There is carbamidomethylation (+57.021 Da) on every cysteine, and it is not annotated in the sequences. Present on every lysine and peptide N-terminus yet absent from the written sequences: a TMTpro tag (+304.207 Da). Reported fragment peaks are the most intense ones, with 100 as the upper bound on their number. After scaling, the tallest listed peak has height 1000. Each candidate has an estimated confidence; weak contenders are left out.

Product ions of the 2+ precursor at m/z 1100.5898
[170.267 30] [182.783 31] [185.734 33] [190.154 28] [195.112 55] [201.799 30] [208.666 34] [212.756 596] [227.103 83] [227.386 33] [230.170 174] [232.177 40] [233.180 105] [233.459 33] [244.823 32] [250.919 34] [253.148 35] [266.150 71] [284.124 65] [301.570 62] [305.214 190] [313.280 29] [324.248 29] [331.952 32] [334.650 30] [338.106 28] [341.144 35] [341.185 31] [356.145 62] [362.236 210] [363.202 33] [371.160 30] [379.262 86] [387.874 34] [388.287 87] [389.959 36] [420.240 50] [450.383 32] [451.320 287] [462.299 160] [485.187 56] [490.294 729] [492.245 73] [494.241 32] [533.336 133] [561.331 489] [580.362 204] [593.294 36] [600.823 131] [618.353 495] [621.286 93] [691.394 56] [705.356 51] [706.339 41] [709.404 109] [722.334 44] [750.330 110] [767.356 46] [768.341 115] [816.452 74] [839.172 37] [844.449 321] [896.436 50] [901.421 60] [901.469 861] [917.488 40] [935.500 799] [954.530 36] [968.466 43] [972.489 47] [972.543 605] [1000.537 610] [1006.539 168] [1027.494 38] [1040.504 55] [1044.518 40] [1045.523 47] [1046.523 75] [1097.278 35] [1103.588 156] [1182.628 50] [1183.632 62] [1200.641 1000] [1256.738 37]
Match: GQAGPEGVPPAPEEEK
Estimated confidence: near certain, 99%
Error: -0.8 ppm
Backbone bonds with an ion: 13 of 15
Protein match: Hypoxia up-regulated protein 1 (Hyou1, Q63617)
Protein positions: 670-685
Precursor neutral mass: 2199.165 Da
Residues whose order the peaks leave open: P5-E6, P12-E13
Annotated peaks: 195.112 internal PP | 227.103 internal PE | 266.150 internal PPA | 284.124 internal GPE | 305.214 tag ion | 341.144 internal GPEG | 356.145 internal PEE | 362.236 b1 | 363.202 internal PPAP | 451.320 y1 | 462.299 a2 | 485.187 internal PEEE | 490.294 b2 | 492.245 internal PPAPE | 533.336 a3 | 561.331 b3 | 580.362 y2 | 600.823 y8(2+) | 618.353 b4 | 621.286 internal PPAPEE | 691.394 y3-H2O | 709.404 y3 | 816.452 a6 | 844.449 b6 | 901.469 b7 | 917.488 y5-H2O | 935.500 y5 | 972.543 a8 | 1000.537 b8 | 1006.539 y6 | 1103.588 y7 | 1182.628 y8-H2O | 1183.632 y8-H2O 13C | 1200.641 y8

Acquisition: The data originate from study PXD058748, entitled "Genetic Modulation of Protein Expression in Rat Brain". Organism(s): Rattus norvegicus. Experimental condition: material: whole brain. The proteins were cleaved with trypsin. Note that the data were acquired on Orbitrap Fusion with HCD fragmentation.